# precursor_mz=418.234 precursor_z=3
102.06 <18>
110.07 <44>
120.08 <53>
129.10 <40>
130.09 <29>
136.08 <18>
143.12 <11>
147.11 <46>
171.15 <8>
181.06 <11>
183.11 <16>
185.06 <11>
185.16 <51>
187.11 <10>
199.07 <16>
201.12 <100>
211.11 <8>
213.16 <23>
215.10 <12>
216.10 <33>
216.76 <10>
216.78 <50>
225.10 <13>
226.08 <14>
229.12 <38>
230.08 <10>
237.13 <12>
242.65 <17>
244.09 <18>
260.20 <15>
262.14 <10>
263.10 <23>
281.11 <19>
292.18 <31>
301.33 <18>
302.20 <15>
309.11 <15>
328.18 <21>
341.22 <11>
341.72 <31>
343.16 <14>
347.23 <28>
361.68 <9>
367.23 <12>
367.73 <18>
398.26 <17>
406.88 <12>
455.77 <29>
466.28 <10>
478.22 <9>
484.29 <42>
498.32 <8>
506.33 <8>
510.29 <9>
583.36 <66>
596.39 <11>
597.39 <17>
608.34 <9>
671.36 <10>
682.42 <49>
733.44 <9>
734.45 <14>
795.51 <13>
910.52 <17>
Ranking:
- NEVDLVVHSLK | very high, 99%
Explained intensity: 67%
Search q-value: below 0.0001
Source protein: Porphobilinogen deaminase (Hmbs, P22907)
Location: 88-98
Species: Mus musculus
Precursor neutral mass: 1251.680 Da
Order not fixed by the main ion series: N1-E2
Interpreted peaks: 147.11 [y1], 260.20 [y2], 347.23 [y3], 484.29 [y4], 242.65 [y4²⁺], 583.36 [y5], 292.18 [y5²⁺], 682.42 [y6], 341.72 [y6²⁺], 795.51 [y7], 398.26 [y7²⁺], 910.52 [y8], 455.77 [y8²⁺], 244.09 [b2], 343.16 [b3], 129.10 [y1-H2O], 130.09 [y1-NH3], 466.28 [y4-H2O], 226.08 [b2-H2O], 216.10 [a2], 183.11 [internal SL-H2O], 185.16 [internal LV-CO], 187.11 [internal VD-CO], 201.12 [internal SL], 211.11 [internal EV-H2O], 213.16 [internal LV], 215.10 [internal VD], 225.10 [internal HS], 229.12 [internal EV], 237.13 [internal VH], 328.18 [internal VDL], 102.06 [imm E], 110.07 [imm H]

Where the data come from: Taxon: Mus musculus. The sample: strain: C57BL/10J; extract: SDS lysate, MED FASP LysC and trypsin digest. Digestion was done with trypsin. MS/MS on Q Exactive HF, fragmentation by HCD.